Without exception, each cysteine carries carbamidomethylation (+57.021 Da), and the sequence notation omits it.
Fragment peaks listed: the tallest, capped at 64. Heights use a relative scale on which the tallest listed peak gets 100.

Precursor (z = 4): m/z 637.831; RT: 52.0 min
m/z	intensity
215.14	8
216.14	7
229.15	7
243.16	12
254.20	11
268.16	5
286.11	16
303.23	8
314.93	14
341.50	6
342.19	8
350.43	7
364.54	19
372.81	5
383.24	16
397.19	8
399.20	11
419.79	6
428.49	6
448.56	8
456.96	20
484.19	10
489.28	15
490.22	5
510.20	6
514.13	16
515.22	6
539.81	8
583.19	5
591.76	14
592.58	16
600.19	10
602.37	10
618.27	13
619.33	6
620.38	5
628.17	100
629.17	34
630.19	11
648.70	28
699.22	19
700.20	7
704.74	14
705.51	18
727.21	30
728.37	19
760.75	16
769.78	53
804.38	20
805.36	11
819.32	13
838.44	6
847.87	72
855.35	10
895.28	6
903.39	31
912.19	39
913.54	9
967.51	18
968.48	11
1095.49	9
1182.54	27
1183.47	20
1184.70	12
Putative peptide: RPEMNVQGVELLSQYWESVRK, probability 99%
Mods: none
Calculated monoisotopic mass: 2547.2904 Da
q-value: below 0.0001
Protein's organism: Bacillus subtilis
Marked peaks:
b2: 254.20
y2-NH3: 286.11
y2: 303.23
b5(2+): 314.93
b3: 383.24
b7(2+): 428.49
b8(2+): 456.96
y7(2+): 484.19
y4: 489.28
y4 13C: 490.22
b4: 514.13
b4 13C: 515.22
y9(2+): 591.76
a5 or y5-H2O: 600.19
y5: 618.27
y5 13C: 619.33
b5: 628.17
b5 13C: 629.17
y10(2+): 648.70
y11(2+): 704.74
b6: 727.21
y12(2+): 769.78
y6: 804.38
y6 13C: 805.36
y13(2+): 819.32
y14(2+): 847.87
b7: 855.35
b8-NH3: 895.28
y7: 967.51
y7 13C: 968.48
y8: 1095.49
y9: 1182.54
y9 13C: 1183.47

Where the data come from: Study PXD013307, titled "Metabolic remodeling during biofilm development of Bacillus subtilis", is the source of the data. organism=Bacillus subtilis subsp. subtilis NCIB 3610 = ATCC 6051 = DSM 10. Recorded for this sample: strain: NCIB 3610; material: pellicle biofilm cells; time: 32 h. Digestion enzyme: trypsin. Fragmentation = HCD. Fragment m/z values are accurate only to about 0.5.